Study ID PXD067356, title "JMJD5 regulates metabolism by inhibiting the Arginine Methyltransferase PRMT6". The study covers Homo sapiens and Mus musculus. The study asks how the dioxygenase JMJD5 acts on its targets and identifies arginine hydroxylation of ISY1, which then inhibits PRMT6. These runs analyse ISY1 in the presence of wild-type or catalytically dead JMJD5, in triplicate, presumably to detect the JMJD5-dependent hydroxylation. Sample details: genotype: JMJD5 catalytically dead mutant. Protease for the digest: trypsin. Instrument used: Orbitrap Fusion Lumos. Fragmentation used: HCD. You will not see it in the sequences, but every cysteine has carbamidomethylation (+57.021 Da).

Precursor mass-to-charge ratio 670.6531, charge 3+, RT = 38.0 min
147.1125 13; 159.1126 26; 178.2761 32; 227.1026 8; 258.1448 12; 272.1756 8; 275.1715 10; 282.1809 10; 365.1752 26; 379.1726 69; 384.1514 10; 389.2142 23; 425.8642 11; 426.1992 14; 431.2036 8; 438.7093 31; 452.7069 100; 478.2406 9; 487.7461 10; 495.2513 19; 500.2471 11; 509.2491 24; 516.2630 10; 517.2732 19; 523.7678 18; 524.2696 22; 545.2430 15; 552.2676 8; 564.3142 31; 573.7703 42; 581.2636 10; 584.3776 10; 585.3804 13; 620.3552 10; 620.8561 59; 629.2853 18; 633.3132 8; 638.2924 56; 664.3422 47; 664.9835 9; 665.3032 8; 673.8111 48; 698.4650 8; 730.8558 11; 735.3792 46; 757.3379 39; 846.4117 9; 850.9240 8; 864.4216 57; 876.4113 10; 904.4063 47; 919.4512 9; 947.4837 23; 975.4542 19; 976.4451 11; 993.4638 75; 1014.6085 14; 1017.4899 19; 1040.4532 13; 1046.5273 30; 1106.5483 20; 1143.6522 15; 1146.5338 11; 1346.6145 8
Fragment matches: 147.1125 = y1 +K, 275.1715 = y2 +Q, 389.2142 = y3 +N, 517.2732 = y4 +Q, 664.3422 = y5 +F, 735.3792 = y6 +A, 864.4216 = y7 +E, 993.4638 = y8 +E, 1106.5483 = y9 +L, 850.9240 = y13²⁺, 919.4512 = y14²⁺ +H, 629.2853 = b4, 757.3379 = b5 +Q, 379.1726 = b5²⁺, 904.4063 = b6 +F, 452.7069 = b6²⁺, 1017.4899 = b7 +L, 509.2491 = b7²⁺, 1146.5338 = b8 +E, 573.7703 = b8²⁺, 638.2924 = b9²⁺ +E, 1346.6145 = b10 +A, 673.8111 = b10²⁺, 258.1448 = y2-NH3, 500.2471 = y4-NH3, 846.4117 = y7-H2O, 975.4542 = y8-H2O, 976.4451 = y8-NH3, 665.3032 = b10-NH3²⁺, 876.4113 = a6, 664.9835 = precursor-NH3³⁺
Ranking:
1. (carb)-EHRYQFLEEAFQNQK | medium, 80%
2. (carb)-EHRYQFIEEAFQNQK | very low, 10%
Observed mass: 2008.937 Da